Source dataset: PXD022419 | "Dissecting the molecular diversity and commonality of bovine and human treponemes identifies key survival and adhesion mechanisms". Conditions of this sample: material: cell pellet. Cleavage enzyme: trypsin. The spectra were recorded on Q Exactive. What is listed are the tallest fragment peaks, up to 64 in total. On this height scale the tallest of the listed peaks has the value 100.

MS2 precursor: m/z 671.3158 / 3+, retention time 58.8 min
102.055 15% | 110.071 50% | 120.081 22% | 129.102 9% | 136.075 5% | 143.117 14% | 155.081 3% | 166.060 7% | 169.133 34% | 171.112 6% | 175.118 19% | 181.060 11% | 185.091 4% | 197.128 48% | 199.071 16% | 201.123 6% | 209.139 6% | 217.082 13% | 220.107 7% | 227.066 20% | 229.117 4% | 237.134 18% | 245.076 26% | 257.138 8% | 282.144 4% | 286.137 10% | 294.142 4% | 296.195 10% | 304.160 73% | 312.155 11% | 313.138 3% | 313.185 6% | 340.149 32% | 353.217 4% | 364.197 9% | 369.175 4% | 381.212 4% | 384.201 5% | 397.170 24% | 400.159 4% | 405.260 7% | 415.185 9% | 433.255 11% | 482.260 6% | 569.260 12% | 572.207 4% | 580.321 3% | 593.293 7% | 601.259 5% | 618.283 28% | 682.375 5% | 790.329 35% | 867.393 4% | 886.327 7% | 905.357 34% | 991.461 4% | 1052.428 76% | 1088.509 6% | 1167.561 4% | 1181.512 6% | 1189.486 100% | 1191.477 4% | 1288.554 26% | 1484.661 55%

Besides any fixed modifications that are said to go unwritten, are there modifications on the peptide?
No modifications to list.

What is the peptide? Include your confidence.
1. EDLGIPVVHFDGDQADER: high, 99%

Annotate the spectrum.
1189.486 y10; 1052.428 y9; 304.160 y2; 1484.661 y13; 110.071 imm H; 197.128 internal PV; 790.329 y7; 905.357 y8; 169.133 internal PV-CO; 340.149 b3-H2O; 618.283 y5; 1288.554 y11; 245.076 b2; 397.170 b4-H2O; 120.081 imm F; 227.066 b2-H2O; 175.118 y1; 237.134 internal VH; 102.055 a1; 143.117 internal LG-CO; 217.082 a2; 433.255 internal PVVH; 286.137 internal DLG; 296.195 internal PVV; 415.185 b4; 171.112 internal LG; 201.123 internal DL-CO; 209.139 internal VH-CO; 384.201 internal VHF; 601.259 y5-NH3; 400.159 internal HFD; 229.117 internal DL; 580.321 internal PVVHF

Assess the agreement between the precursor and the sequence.
Error -1.4 ppm vs. calculated m/z 671.3167.

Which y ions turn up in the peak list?
y1, y2, y5, y7, y8, y9, y10, y11 and y13.